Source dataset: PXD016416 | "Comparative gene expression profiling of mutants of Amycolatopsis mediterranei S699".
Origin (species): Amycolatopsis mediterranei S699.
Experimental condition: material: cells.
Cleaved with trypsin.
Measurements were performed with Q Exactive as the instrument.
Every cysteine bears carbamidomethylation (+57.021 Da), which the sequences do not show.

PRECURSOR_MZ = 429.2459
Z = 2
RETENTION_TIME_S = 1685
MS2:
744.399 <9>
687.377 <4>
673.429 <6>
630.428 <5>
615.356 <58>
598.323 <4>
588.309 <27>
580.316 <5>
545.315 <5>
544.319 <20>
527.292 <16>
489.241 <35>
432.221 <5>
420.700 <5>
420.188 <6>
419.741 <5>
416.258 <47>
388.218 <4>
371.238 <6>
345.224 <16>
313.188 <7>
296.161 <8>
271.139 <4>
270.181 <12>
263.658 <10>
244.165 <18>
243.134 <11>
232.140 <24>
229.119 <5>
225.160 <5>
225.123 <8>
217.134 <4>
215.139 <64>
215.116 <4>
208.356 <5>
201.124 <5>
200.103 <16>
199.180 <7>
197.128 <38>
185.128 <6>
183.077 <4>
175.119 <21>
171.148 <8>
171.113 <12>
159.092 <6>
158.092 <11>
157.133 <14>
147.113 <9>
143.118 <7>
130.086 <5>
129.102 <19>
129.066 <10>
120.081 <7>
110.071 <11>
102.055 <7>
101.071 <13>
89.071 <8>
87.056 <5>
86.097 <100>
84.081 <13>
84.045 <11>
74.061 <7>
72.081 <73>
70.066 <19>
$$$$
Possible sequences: {"LGVVGAGER": "95%"}
Explained intensity: 36%; Protein: GntR family transcriptional regulator (RAM_09245, A0A9R0NTH8); Organism: Amycolatopsis mediterranei; Observed mass: 856.477 Da; Order not shown by the fragments: A6-E8
Fragment ions: 72.081 imm(V), 84.045 imm(E-H2O), 86.097 imm(L/I), 102.055 imm(E), 143.118 a(2), 158.092 y(1)-NH3, 171.113 b(2), 175.119 y(1), 270.181 b(3), 313.188 int GVVG, 432.221 y(4), 489.241 y(5), 588.309 y(6), 687.377 y(7), 744.399 y(8)
Probable co-eluting peptide: EIAQAIGR, charge 2, m/z 429.25; its peaks: 232.140 y(2), 243.134 b(2), 345.224 y(3), 416.258 y(4), 544.319 y(5), 615.356 y(6)